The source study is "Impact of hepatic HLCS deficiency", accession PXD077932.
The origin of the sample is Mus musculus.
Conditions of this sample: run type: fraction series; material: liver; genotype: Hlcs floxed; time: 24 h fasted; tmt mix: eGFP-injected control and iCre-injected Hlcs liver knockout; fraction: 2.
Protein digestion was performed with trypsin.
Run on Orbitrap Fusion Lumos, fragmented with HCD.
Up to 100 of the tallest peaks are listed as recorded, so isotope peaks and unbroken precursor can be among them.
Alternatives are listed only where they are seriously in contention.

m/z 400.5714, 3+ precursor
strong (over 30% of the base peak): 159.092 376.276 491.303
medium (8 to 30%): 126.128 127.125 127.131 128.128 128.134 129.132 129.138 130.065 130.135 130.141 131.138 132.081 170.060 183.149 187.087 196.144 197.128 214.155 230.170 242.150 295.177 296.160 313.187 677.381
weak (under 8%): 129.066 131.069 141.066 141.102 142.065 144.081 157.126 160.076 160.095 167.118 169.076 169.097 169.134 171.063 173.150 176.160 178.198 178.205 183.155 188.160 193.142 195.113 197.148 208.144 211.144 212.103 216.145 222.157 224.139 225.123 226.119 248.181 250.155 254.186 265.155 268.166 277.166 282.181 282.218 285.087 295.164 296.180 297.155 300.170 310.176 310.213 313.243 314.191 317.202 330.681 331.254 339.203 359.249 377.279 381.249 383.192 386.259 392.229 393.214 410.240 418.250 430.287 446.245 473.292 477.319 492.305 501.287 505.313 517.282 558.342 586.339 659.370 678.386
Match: QLAPIWDK[TMT6plex]
Estimated confidence: confident
PTMs: a TMT 6/10/11-plex tag on K8
Mass error: +0.9 ppm
Bonds covered: 6 of 7
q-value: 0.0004
Protein match: Protein disulfide-isomerase (P4hb, P09103)
Residues: 404-411
Taxon: Mus musculus
Precursor neutral mass: 1198.692 Da
Residues the ladder does not order: Q1-L2
Fragment assignments: 159.092: imm. W | 491.303: y2 | 376.276: y1 | 230.170: cleaved tag | 313.187: b3 | 126.128: tag reporter | 295.177: b3-H2O | 183.149: int PI-CO | 130.135: tag reporter | 242.150: b2 | 128.128: tag reporter | 129.132: tag reporter | 130.141: tag reporter | 131.138: tag reporter | 214.155: a2 | 129.138: tag reporter | 127.125: tag reporter | 127.131: tag reporter | 677.381: y3 | 296.160: b3-NH3 | 128.134: tag reporter | 224.139: b2-H2O | 225.123: b2-NH3 | 169.097: int AP | 160.095: imm. W isotope | 492.305: y2 isotope | 377.279: y1 isotope | 392.229: b4-H2O | 141.102: int AP-CO | 473.292: y2-H2O | 410.240: b4 | 211.144: int PI | 505.313: b5-H2O | 282.181: int LAP | 330.681: y3-NH3++ | 393.214: b4-NH3 | 359.249: y1-NH3 | 296.180: b3-H2O isotope | 678.386: y3 isotope | 659.370: y3-H2O | 300.170: int IW | 314.191: b3 isotope